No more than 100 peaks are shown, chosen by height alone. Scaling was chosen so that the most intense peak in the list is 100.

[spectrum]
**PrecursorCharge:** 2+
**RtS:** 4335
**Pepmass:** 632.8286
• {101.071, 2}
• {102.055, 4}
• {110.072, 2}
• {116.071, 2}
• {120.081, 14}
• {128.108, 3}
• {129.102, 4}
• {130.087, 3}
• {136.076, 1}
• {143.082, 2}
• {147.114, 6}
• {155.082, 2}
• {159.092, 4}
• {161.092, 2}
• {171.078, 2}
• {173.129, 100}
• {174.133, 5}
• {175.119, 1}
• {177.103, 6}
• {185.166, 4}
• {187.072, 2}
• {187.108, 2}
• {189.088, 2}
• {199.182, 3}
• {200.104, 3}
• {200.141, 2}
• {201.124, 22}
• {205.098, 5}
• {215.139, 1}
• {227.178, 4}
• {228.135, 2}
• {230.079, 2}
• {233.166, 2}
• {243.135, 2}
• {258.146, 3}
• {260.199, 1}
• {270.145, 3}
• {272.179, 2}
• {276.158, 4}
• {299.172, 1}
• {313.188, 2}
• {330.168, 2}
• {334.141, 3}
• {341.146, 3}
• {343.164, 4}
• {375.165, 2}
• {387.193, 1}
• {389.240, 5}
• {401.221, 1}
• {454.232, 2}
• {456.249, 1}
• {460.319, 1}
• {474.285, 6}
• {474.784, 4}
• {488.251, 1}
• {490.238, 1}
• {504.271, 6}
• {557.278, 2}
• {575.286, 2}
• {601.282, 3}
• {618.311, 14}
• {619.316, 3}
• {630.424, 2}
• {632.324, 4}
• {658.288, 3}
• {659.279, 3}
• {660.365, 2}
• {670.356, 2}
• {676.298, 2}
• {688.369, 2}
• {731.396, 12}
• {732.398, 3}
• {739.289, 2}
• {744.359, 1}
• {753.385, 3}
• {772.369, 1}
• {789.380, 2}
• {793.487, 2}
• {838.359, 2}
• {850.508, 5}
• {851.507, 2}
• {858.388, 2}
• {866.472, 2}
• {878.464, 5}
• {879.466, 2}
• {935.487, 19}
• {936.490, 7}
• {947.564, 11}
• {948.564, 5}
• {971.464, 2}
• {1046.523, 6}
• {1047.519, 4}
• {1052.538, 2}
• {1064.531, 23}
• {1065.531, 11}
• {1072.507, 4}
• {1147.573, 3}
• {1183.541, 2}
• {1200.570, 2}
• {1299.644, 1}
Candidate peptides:
1) SIEGFLNDLEK - 0.99
Precursor error: +6.3 ppm | Explained intensity: 66% | Bonds covered: 9 of 10 | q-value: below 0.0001 | From protein: Uncharacterized protein YOR020W-A (YOR020W-A, Q3E824) | Location: 71-81 | Order not fixed by the main ion series: S1-I2
Assignments:
147.11 y_1
276.16 y_2
389.24 y_3
504.27 y_4
618.31 y_5
731.40 y_6
878.46 y_7
935.49 y_8
1064.53 y_9
201.12 b_2
330.17 b_3
387.19 b_4
129.10 y_1-H2O
130.09 y_1-NH3
258.15 y_2-H2O
601.28 y_5-NH3
1046.52 y_9-H2O
744.36 b_7-NH3
173.13 a_2
187.07 int(EG)
200.14 int(LN-CO)
215.14 int(IE-CO)
228.14 int(LN)
230.08 int(ND)
243.14 int(IE)
334.14 int(EGF)
343.16 int(LND)
456.25 int(LNDL)
102.06 immonium E
120.08 immonium F
174.13 a_2 iso1
619.32 y_5 iso1
732.40 y_6 iso1
879.47 y_7 iso1
936.49 y_8 iso1
1047.52 y_9-H2O iso1
1065.53 y_9 iso1
Further peaks fit a co-eluting peptide: GFIPGYGISLLK (2+), giving b_2 205.10, y_2 260.20, y_4 460.32, y_6 630.42, y_7 793.49, y_8 850.51, y_9 947.56

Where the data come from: Source species: Saccharomyces cerevisiae. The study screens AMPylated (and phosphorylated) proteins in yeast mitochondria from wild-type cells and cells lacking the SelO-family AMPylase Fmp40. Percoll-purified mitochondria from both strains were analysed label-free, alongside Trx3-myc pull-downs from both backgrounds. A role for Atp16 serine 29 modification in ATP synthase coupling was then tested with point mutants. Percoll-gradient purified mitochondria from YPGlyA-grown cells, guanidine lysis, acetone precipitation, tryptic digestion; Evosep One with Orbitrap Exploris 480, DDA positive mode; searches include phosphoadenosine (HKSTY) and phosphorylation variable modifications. Sample conditions: material: mitochondria; genotype: wild type; method: Orbitrap Exploris 480, DDA positive mode. Digestion was done with trypsin. Fragmented by HCD.